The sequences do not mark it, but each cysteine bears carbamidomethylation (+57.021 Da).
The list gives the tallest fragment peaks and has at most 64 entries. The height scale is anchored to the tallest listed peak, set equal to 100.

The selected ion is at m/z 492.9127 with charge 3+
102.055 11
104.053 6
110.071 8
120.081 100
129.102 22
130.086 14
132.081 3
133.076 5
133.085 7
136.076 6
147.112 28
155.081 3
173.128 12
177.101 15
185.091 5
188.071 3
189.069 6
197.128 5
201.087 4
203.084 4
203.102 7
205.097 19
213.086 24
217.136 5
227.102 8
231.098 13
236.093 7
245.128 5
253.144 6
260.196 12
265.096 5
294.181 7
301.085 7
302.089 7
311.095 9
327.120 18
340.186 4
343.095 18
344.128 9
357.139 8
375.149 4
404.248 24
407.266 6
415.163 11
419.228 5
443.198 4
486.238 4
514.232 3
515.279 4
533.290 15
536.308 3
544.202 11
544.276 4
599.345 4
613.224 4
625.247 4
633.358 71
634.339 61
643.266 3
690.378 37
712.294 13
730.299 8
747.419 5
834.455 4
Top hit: VPDMAESITEGSLK (0.99)
Modified residues: none
Chemical formula: C62H105N15O24S
Mass error: -1.0 ppm
Intensity explained: 36%
Backbone bonds with an ion: 10 of 13
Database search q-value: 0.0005
Neutral mass: 1475.716 Da
What each peak is: y6 at 634.34; y1 at 147.11; y4 at 404.25; y1-H2O at 129.10; y5 at 533.29; y1-NH3 at 130.09; b7-H2O at 712.29; y2 at 260.20; int(PDMA) at 415.16; E immonium at 102.06; int(PDMAE) at 544.20; int(PDM) at 344.13; b7 at 730.30; M immonium at 104.05; y7 at 747.42; b2 at 197.13; a5 at 486.24; y5-H2O at 515.28; y8 at 834.46; b4 at 443.20; int(TEGS) at 375.15; b5 at 514.23; b6 at 643.27

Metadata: The biological source of the sample is Saccharomycopsis capsularis. Sample conditions: strain: NRRL Y-17639; genotype: wild type; material: cells; medium: YPD agar; time: vegetative growth, 3 days. The digest was prepared with trypsin. The measurements were made on Q Exactive. The peak lists were processed by MaxQuant, which moves fragments of known charge to their 1+ m/z.